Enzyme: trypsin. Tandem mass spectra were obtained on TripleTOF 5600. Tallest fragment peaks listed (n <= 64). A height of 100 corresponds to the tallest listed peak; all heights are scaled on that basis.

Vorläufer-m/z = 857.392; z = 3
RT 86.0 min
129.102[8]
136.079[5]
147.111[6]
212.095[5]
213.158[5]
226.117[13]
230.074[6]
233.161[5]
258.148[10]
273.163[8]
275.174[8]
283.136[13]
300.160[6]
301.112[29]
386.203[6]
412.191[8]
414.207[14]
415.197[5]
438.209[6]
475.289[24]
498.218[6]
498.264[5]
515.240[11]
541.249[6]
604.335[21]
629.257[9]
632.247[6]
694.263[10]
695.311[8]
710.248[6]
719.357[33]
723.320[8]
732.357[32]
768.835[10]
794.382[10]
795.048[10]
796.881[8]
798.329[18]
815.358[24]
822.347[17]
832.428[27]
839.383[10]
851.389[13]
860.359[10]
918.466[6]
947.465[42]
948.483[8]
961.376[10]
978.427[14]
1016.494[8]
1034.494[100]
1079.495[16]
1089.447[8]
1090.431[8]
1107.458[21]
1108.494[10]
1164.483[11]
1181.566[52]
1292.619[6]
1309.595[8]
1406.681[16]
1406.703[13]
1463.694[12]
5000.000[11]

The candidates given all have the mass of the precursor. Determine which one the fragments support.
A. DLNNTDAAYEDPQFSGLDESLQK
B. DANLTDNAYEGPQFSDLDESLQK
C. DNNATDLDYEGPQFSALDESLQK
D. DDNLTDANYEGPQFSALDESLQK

(B)

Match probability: 0.99
Peaks accounted for:
| m/z | ion |
|---|---|
| 129.102 | y1-H2O |
| 147.111 | y1 |
| 226.117 | internal PQ |
| 258.148 | y2-NH3 |
| 275.174 | y2 |
| 301.112 | b3 |
| 475.289 | y4 |
| 498.218 | b5-NH3 |
| 515.240 | b5 |
| 604.335 | y5 |
| 719.357 | y6 |
| 732.357 | y13++ |
| 796.881 | y14++ |
| 798.329 | b8-NH3 |
| 815.358 | b8 |
| 832.428 | y7 |
| 851.389 | precursor-H2O+++ |
| 947.465 | y8 |
| 961.376 | b9-NH3 |
| 978.427 | b9 |
| 1016.494 | y9-H2O |
| 1034.494 | y9 |
| 1089.447 | b10-H2O |
| 1090.431 | b10-NH3 |
| 1107.458 | b10 |
| 1164.483 | b11 |
| 1181.566 | y10 |
| 1292.619 | y11-NH3 |
| 1406.681 | y12 |
| 1463.694 | y13 |